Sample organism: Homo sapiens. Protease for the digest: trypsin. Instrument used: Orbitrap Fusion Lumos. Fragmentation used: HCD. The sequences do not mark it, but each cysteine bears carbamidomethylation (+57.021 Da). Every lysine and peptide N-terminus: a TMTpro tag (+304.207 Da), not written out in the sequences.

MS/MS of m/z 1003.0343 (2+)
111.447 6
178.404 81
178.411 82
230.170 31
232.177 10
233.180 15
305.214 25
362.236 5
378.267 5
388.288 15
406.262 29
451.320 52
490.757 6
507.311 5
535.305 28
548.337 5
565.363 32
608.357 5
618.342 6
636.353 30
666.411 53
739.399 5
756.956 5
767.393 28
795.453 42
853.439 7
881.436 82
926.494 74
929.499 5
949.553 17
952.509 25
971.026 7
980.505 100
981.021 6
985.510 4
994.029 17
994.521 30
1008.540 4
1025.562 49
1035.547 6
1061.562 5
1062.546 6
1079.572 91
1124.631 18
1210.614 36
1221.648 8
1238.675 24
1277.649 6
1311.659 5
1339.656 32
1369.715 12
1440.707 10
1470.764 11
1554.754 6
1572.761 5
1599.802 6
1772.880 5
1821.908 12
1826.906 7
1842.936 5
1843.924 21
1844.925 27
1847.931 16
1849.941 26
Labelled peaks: 451.320 -> y1 | 565.363 -> y2 | 666.411 -> y3 | 795.453 -> y4 | 926.494 -> y5 | 1025.562 -> y6 | 1124.631 -> y7 | 1238.675 -> y8 | 1369.715 -> y9 | 1470.764 -> y10 | 1599.802 -> y11 | 406.262 -> b1 | 535.305 -> b2 | 636.353 -> b3 | 767.393 -> b4 | 881.436 -> b5 | 980.505 -> b6 | 1079.572 -> b7 | 1210.614 -> b8 | 1339.656 -> b9 | 1440.707 -> b10 | 1554.754 -> b11 | 548.337 -> y2-NH3 | 1008.540 -> y6-NH3 | 1221.648 -> y8-NH3 | 618.342 -> b3-H2O | 1061.562 -> b7-H2O | 1062.546 -> b7-NH3 | 378.267 -> a1 | 507.311 -> a2 | 608.357 -> a3 | 739.399 -> a4 | 853.439 -> a5 | 952.509 -> a6 | 1311.659 -> a9 | 994.029 -> p-H2O²⁺ | 994.521 -> p-NH3²⁺ | 305.214 -> intact tag
Top hit: TETMNVVMETNK (very strong)
Theoretical neutral mass: 2004.0517 Da
Error: +1.2 ppm
Measured neutral mass: 2004.054 Da